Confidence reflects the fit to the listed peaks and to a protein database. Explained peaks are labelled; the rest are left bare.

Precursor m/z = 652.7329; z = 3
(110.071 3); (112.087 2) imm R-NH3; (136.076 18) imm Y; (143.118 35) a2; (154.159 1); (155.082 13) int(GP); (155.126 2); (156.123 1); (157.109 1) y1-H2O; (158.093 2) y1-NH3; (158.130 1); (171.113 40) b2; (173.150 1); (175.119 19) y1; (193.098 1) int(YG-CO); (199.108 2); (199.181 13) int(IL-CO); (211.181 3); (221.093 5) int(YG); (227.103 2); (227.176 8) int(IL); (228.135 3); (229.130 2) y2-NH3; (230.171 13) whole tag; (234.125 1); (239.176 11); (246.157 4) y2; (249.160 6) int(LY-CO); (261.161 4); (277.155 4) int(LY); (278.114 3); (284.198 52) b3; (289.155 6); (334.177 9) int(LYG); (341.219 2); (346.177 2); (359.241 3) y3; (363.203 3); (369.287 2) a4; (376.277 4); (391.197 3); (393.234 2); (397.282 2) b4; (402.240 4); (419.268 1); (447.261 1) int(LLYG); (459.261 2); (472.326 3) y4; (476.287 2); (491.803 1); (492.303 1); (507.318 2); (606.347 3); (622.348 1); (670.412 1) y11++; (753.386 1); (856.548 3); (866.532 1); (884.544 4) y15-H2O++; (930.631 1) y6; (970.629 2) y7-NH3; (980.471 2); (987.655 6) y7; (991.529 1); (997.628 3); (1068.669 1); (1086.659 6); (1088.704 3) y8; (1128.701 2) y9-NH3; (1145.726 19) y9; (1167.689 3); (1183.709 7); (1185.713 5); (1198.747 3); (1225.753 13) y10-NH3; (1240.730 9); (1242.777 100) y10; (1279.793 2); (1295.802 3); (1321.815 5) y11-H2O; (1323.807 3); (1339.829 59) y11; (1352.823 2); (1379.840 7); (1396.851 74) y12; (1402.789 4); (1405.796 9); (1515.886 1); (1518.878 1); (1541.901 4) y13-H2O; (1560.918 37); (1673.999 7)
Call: GILLYGPPGTGK[+229.1629]TLIAR
Estimated confidence: firm
Modified residues: a TMT 6/10/11-plex tag on K12; Formula: C88[13C]4H155N22[15N]O23; Error: -0.1 ppm; Explained intensity: 73%; Protein match: Transitional endoplasmic reticulum ATPase (VCP, P55072); Location: 240-256; Residues whose order the peaks leave open: G1-I2, K12-T13

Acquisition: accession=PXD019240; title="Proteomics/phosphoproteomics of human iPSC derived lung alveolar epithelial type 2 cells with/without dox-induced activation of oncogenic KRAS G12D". Sample from Homo sapiens. Sample details: strain: iPSC line with NKX2-1 GFP and SFTPC tdTomato reporters; material: iPSC-derived alveolar epithelial type 2 cells; genotype: doxycycline-inducible KRAS G12D in AAVS1; extract: whole proteome; tmt mix: doxycycline vs vehicle. Digestion enzyme: trypsin. The mass spectrometer used for acquisition was Q Exactive HF-X. Fragments with a clear isotope pattern were recalculated as singly charged ions.